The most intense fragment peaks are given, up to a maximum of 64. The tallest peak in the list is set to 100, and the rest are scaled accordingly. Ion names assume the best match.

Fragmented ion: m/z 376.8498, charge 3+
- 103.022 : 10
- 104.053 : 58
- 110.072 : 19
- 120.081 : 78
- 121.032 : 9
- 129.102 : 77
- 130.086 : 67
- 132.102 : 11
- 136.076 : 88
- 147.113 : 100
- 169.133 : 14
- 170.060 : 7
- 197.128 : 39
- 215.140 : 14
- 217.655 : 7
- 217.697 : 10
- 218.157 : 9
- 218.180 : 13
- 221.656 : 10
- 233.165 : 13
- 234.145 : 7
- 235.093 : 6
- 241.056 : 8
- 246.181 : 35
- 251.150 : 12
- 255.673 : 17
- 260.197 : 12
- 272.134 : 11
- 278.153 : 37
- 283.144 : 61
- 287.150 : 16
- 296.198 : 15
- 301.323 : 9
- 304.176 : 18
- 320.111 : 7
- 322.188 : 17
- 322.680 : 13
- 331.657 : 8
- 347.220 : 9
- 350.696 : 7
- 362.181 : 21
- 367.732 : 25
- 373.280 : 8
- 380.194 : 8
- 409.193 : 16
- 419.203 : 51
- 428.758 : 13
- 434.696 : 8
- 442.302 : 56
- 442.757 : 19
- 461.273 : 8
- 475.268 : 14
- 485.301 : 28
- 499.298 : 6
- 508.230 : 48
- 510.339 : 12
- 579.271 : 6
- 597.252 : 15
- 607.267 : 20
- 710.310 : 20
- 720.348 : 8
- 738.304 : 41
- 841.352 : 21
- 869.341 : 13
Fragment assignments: 147.11 y1 +K | 278.15 y2 +M | 409.19 y3 +M | 597.25 y5 +GM | 434.70 y7^2 +RN[Deamidated] | 508.23 y8^2 +F | 720.35 b6 | 129.10 y1-H2O | 130.09 y1-NH3 | 233.17 a2 | 320.11 GMM internal | 419.20 FRN[Deamidated] internal | 104.05 immonium M | 120.08 immonium F
Assignment: LFRN[Deamidated]GMMMK
Assignment confidence: 0.98
Other contenders: none found
Modifications: deamidation on N4
Formula: C48H81N13O12S3
Error: -1.2 ppm
Share of listed intensity explained: 40%
Backbone bonds with an ion: 6 of 8
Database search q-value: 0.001
Neutral mass: 1127.528 Da

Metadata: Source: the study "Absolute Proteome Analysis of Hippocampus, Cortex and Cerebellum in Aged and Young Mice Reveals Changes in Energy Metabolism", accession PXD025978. The sample comes from Mus musculus. Enzyme used for proteolysis: trypsin. Instrument used: Q Exactive HF. Fragmentation used: HCD.